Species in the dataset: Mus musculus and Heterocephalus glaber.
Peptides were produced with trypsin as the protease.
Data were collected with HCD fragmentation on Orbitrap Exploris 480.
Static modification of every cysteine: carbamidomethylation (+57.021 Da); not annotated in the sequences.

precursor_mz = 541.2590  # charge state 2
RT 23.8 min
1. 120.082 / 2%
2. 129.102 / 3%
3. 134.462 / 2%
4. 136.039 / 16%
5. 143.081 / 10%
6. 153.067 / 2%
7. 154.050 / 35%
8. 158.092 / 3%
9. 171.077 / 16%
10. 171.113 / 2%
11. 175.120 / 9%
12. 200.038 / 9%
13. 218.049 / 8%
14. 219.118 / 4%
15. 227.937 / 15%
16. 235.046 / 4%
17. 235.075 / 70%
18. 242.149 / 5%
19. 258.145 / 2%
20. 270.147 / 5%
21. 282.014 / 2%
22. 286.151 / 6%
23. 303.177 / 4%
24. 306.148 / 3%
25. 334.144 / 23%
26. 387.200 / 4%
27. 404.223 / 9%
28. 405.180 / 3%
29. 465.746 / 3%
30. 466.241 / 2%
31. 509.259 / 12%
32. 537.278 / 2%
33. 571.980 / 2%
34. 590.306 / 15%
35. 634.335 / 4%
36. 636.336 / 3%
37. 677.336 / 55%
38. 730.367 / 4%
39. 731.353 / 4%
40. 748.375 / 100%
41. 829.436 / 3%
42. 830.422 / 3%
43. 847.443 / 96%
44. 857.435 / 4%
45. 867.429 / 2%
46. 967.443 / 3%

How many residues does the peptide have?
9 amino acid residues.

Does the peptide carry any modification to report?
Yes, modified as follows: oxidation on M2.

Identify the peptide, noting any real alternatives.
SM[+15.9949]VASWTQR
Probability: 99%

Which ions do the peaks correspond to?
ion	m/z
y1-NH3	158.092
b2-CH4SO	171.077
int(VA)	171.113
y1	175.120
b2	235.075
int(VAS)	258.145
b3-CH4SO	270.147
y2-NH3	286.151
y2	303.177
a3	306.148
b3	334.144
y3-NH3	387.200
y3	404.223
b4	405.180
precursor-CH4SO^2+	509.259
y4	590.306
y5	677.336
y6-H2O	730.367
y6-NH3	731.353
y6	748.375
y7-H2O	829.436
y7-NH3	830.422
y7	847.443